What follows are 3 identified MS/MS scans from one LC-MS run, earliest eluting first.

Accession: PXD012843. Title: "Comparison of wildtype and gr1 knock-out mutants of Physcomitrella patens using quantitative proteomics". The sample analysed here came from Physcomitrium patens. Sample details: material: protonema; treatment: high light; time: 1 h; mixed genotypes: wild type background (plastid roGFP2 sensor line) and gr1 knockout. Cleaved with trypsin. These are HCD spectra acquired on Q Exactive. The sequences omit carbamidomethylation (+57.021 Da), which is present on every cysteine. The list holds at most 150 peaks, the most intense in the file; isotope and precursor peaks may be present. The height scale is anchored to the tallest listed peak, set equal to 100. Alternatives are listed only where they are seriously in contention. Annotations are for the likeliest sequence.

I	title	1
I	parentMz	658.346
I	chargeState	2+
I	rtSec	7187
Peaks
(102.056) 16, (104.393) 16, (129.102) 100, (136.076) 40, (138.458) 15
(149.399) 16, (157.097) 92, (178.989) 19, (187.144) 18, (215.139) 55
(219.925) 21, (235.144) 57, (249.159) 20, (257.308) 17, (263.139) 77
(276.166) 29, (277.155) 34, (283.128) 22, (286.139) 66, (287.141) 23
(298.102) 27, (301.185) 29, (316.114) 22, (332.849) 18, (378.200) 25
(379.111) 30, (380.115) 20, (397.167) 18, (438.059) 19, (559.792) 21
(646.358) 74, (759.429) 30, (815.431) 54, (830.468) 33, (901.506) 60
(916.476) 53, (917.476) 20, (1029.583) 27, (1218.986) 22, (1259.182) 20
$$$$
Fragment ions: y2 +TR 276.166 | y6 646.358 | y7 +I 759.429 | y8 +A 830.468 | y9 +A 901.506 | b3 +EAD 316.114 | b3-H2O 298.102 | b4-H2O 397.167 | a1 102.056 | internal ADV 286.139 | internal ADV 13C 287.141
Candidates:
#1 EADVAAIGAIETR	99%
Formula: C55H94N16O21
Monoisotopic mass: 1314.6779 Da
Matched intensity: 29%
Cleavages seen: 6 of 12
From protein: Acetolactate synthase (PHYPA_025451, A0A2K1IW54)
Order not shown by the fragments: E1-D3, G8-E11, T12-R13

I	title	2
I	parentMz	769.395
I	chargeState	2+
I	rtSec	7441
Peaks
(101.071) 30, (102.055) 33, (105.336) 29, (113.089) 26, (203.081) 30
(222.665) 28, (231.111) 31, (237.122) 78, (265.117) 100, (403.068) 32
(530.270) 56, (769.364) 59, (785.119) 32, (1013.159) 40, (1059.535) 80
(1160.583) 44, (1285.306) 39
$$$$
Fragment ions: y9 1059.535 | y9++ 530.270 | y10 +T 1160.583 | b2 +TY 265.117 | a2 237.122 | imm. E 102.055
Candidates:
#1 TYITPM[Oxidation]TPELVEK	90%
Formula: C69H112N14O23S
Monoisotopic mass: 1536.7745 Da
Matched intensity: 51%
Cleavages seen: 3 of 12
Order not shown by the fragments: T1-Y2, P5-K13

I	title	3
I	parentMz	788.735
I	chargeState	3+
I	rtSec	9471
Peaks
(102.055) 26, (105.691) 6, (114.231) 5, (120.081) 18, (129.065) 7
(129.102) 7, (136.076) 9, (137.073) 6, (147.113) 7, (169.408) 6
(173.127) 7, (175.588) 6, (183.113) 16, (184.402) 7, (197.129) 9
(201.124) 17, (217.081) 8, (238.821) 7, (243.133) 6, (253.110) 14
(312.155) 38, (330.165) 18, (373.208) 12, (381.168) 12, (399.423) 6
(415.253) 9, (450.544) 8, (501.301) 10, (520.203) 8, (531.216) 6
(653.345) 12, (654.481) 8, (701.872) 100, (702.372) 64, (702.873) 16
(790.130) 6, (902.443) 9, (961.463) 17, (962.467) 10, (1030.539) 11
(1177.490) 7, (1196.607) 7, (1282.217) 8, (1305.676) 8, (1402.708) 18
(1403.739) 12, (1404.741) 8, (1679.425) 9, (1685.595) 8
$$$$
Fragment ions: y1 +K 147.113 | y3 +PE 373.208 | y4 +K 501.301 | y11 1305.676 | y11++ 653.345 | y12++ +P 701.872 | y17++ 961.463 | b2 +LS 201.124 | b3 +E 330.165 | y1-H2O 129.102 | b2-H2O 183.113 | b3-H2O 312.155 | a2 173.127 | internal GA 129.065 | internal SE 217.081 | internal EI 243.133 | imm. E 102.055 | imm. F 120.081 | y12++ 13C 702.372 | y12++ 13C2 702.873
Candidates:
#1 LSEIGAEFDPPQGFFLDKPEK	90%
Formula: C110H162N24O34
Monoisotopic mass: 2363.1685 Da
Matched intensity: 63%
Cleavages seen: 8 of 20
From protein: L-ascorbate peroxidase (LOC112285230, A9U1S4)
Order not shown by the fragments: L1-S2, G5-D9, P11-D17, P19-E20